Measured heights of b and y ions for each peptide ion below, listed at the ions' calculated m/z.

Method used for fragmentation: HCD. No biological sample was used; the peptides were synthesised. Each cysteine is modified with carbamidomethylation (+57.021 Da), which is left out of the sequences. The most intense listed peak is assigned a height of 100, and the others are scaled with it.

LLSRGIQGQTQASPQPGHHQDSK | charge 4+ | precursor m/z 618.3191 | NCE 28
147.113	4	y1
227.175	18	b2
234.145	36	y2
377.516	6	y10³⁺
384.740	13	b7²⁺
413.251	7	b8²⁺
453.215	14	y8²⁺
477.280	12	b9²⁺
506.575	26	y14³⁺
527.804	21	b10²⁺
549.261	7	y15³⁺
565.771	55	y10²⁺
609.286	74	y11²⁺
627.352	16	b12²⁺
640.414	22	b6
644.805	100	y12²⁺
708.834	50	y13²⁺
748.700	51	y21³⁺
751.348	10	y6
759.358	66	y14²⁺
768.473	35	b7
786.395	16	y22³⁺
825.494	10	b8
851.898	18	y16²⁺
905.422	25	y8
953.553	30	b9

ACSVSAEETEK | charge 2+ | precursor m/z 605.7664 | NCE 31
147.113	9	y1
232.075	45	b2
319.107	19	b3
377.203	8	y3
506.246	10	y4
570.248	9	y10²⁺
635.288	10	y5
706.325	20	y6
793.357	77	y7
892.426	27	y8
979.458	100	y9

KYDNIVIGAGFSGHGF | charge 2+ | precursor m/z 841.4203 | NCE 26
292.166	9	b2
360.167	19	y3
407.193	20	b3
417.188	10	y4
504.220	27	y5
521.235	4	b4
634.320	34	b5
651.289	5	y6
708.310	30	y7
730.370	49	b14²⁺
733.388	47	b6
758.881	41	b15²⁺
777.373	4	y15²⁺
779.347	13	y8
836.369	100	y9
846.472	58	b7
903.493	7	b8
949.453	66	y10
974.531	13	b9
1031.552	6	b10
1048.521	61	y11
1161.605	10	y12
1178.620	6	b11
1265.652	4	b12
1275.648	11	y13
1322.674	7	b13
1390.675	8	y14

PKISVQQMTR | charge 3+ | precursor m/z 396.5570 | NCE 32
170.123	1	b3²⁺
175.119	61	y1
204.107	1	y3²⁺
213.639	2	b4²⁺
226.155	31	b2
263.173	3	b5²⁺
268.136	1	y4²⁺
276.167	65	y2
327.203	8	b6²⁺
339.239	15	b3
391.232	2	b7²⁺
407.207	94	y3
425.216	1	y7²⁺
426.271	18	b4
525.340	10	b5
535.266	100	y4
545.805	2	y9²⁺
653.398	7	b6
663.324	21	y5
762.393	1	y6
781.457	1	b7
849.425	7	y7
962.509	1	y8

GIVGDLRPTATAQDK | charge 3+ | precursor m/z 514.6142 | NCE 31
147.113	17	y1
171.113	27	b2
262.140	13	y2
270.181	3	b3
390.198	5	y3
461.235	4	y4
494.265	3	y9²⁺
541.304	4	b11²⁺
550.807	71	y10²⁺
562.283	3	y5
608.320	15	y11²⁺
633.320	2	y6
636.831	83	y12²⁺
686.365	100	y13²⁺
831.421	8	y8

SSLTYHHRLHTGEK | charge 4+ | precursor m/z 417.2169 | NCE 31
147.113	22	y1
175.071	25	b2
217.616	1	y4²⁺
276.155	3	y2
280.828	1	y7³⁺
286.145	1	y5²⁺
288.155	1	b3
326.514	2	y8³⁺
333.177	10	y3
342.687	1	y6²⁺
372.200	23	y9³⁺
389.203	2	b4
411.548	1	b10³⁺
420.738	12	y7²⁺
426.555	18	y10³⁺
434.225	21	y4
460.237	53	y11³⁺
464.237	3	b12³⁺
489.267	58	y8²⁺
497.932	38	y12³⁺
526.943	15	y13³⁺
557.797	76	y9²⁺
571.283	7	y5
639.329	52	y10²⁺
667.342	1	b11²⁺
684.367	5	y6
689.852	100	y11²⁺
695.852	2	b12²⁺
746.394	3	y12²⁺
840.469	6	y7
977.528	12	y8
1114.586	2	y9

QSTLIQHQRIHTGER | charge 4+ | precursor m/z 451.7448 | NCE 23
175.119	2	y1
181.095	1	y3²⁺
216.098	4	b2
231.619	3	y4²⁺
300.148	1	y5²⁺
304.162	1	y2
317.146	1	b3
332.849	1	y8³⁺
361.183	3	y3
378.536	9	y9³⁺
421.222	22	y10³⁺
430.230	1	b4
434.741	3	y7²⁺
458.916	100	y11³⁺
462.231	5	y4
496.611	36	y12³⁺
498.770	11	y8²⁺
530.294	42	y13³⁺
543.314	1	b5
543.953	1	b14³⁺
559.304	32	y14³⁺
567.300	22	y9²⁺
599.290	1	y5
631.329	10	y10²⁺
687.871	4	y11²⁺

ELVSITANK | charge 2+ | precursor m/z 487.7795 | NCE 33
147.113	24	y1
243.134	41	b2
261.156	38	y2
332.193	24	y3
342.202	2	b3
429.234	2	b4
433.241	70	y4
546.325	28	y5
633.357	100	y6
714.403	4	b7
732.425	46	y7
845.509	3	y8

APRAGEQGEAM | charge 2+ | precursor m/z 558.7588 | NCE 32
150.058	68	y1
221.095	50	y2
355.683	11	b7²⁺
384.193	10	b8²⁺
448.715	23	b9²⁺
582.299	30	b6
710.358	30	b7
767.379	47	b8
896.422	100	b9
967.459	31	b10

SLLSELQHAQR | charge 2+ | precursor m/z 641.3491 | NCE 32
175.119	21	y1
201.123	100	b2
303.178	12	y2
314.207	26	b3
320.170	1	y5²⁺
374.215	24	y3
376.712	3	y6²⁺
401.239	6	b4
441.233	7	y7²⁺
484.749	34	y8²⁺
511.274	43	y4
530.282	7	b5
541.291	52	y9²⁺
597.833	7	y10²⁺
639.332	37	y5
643.366	3	b6
752.416	36	y6
771.425	2	b7
881.459	27	y7
968.491	81	y8
979.521	3	b9
1081.575	34	y9
1107.579	2	b10

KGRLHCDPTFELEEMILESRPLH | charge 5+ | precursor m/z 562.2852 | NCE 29
156.077	67	y1
269.161	5	y2
305.177	3	y5²⁺
366.214	9	y3
369.698	4	y6²⁺
426.240	20	y7²⁺
434.216	15	b7²⁺
447.884	7	b11³⁺
482.782	20	y8²⁺
522.315	12	y4
533.267	33	b9²⁺
548.303	31	y9²⁺
606.801	34	b10²⁺
609.347	15	y5
612.824	26	y10²⁺
671.322	100	b11²⁺
677.345	27	y11²⁺
727.864	31	b12²⁺
733.887	13	y12²⁺
738.389	25	y6
792.385	10	b13²⁺
851.473	28	y7
856.907	8	b14²⁺
867.425	9	b7
964.557	7	y8

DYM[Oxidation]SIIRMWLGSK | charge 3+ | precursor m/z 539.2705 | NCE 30
147.113	18	y1
234.145	5	y2
279.098	10	b2
291.166	15	y3
404.250	6	y4
426.133	6	b3
439.239	6	y7²⁺
495.781	13	y8²⁺
552.323	10	y9²⁺
595.839	100	y10²⁺
669.357	99	y11²⁺

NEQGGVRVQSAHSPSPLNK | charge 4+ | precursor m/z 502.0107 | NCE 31
131.081	5	y2²⁺
147.113	61	y1
244.093	46	b2
261.156	38	y2
328.192	19	y6²⁺
372.151	8	b3
440.238	27	y8²⁺
471.293	40	y4
474.260	18	y13³⁺
507.283	6	y14³⁺
519.272	8	y10²⁺
526.290	18	y15³⁺
545.297	74	y16³⁺
558.325	17	y5
583.302	7	y11²⁺
587.983	48	y17³⁺
630.998	9	y18³⁺
655.377	100	y6
742.409	72	y7
817.442	17	y16²⁺